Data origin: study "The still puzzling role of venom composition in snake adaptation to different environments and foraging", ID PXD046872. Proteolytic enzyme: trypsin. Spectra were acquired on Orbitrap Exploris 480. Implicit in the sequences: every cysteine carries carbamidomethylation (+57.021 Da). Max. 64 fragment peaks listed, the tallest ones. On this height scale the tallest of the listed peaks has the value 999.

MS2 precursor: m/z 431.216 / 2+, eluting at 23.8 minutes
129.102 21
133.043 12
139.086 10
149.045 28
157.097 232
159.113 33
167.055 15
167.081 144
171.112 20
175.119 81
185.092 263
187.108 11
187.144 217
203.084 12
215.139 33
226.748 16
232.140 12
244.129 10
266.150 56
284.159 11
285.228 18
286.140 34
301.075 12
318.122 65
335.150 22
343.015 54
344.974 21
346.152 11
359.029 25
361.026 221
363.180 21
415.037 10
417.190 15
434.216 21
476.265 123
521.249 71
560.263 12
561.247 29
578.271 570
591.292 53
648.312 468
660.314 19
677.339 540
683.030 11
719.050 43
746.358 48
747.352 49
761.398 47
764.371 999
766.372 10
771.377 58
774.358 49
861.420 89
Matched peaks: 175.119 [y1], 335.150 [y2], 434.216 [y3], 521.249 [y4], 578.271 [y5], 677.339 [y6], 764.371 [y7], 185.092 [b2], 284.159 [b3], 318.122 [y2-NH3], 417.190 [y3-NH3], 560.263 [y5-H2O], 561.247 [y5-NH3], 660.314 [y6-NH3], 746.358 [y7-H2O], 167.081 [b2-H2O], 266.150 [b3-H2O], 157.097 [a2], 861.420 [precursor], 159.113 [int. SV-CO], 187.108 [int. SV], 244.129 [int. SVG], 133.043 [Imm-C(cam)]
What it could be:
#1 PSVGSVCR (almost certain)
PTMs: only the fixed ones; Formula: C34H60N12O12S; Calculated mass: 860.4174 Da; Intensity explained: 66%; Bond coverage: 7 of 7; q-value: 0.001; Neutral mass: 860.417 Da; Specificity: one end was not made by the enzyme; Stretches of unproven order: none